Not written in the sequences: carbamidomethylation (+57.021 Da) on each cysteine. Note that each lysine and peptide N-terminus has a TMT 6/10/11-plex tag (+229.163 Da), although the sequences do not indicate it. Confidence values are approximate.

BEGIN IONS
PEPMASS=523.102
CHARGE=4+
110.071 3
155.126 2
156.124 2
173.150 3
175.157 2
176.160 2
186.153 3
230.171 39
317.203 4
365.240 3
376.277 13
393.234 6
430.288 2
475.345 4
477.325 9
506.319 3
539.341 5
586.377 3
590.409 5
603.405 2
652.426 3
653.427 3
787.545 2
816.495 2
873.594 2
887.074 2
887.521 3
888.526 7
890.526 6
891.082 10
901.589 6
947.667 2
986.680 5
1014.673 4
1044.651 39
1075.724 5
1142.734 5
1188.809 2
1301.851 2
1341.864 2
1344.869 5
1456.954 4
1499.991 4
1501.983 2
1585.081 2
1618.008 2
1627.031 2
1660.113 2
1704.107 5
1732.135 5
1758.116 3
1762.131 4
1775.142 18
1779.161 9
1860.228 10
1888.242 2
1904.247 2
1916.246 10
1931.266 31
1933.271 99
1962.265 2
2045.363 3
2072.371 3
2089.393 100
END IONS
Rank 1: SIKNIQKITK
Match confidence: highly likely, 90%
PTMs: only the fixed ones
Elemental formula: C84[13C]16H177N19[15N]4O23
Calculated monoisotopic mass: 2088.3806 Da
Intensity explained: 38%
Protein: ATP synthase F(1) complex subunit gamma, mitochondrial (ATP5F1C, P36542)
Protein positions: 37-46
Species: Homo sapiens
Observed mass: 2088.379 Da
Order not fixed by the main ion series: none
Interpreted peaks: 230.171 is intact tag, 317.203 is b1, 376.277 is y1, 430.288 is b2, 477.325 is y2, 590.409 is y3, 787.545 is b3, 873.594 is a4, 901.589 is b4, 947.667 is y4, 986.680 is a5, 1014.673 is b5, 1075.724 is y5, 1142.734 is b6, 1188.809 is y6, 1499.991 is b7, 1660.113 is y8, 2089.393 is p

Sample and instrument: Species sampled: Homo sapiens. Conditions of this sample: strain: iPSC line with NKX2-1 GFP and SFTPC tdTomato reporters; material: iPSC-derived alveolar epithelial type 2 cells; genotype: doxycycline-inducible KRAS G12D in AAVS1; extract: whole proteome; tmt mix: doxycycline vs vehicle. Proteolysis was carried out with trypsin. Which instrument? Q Exactive HF-X. These are deconvoluted peaks, so an ion of higher charge, the precursor included, can appear at its 1+ m/z.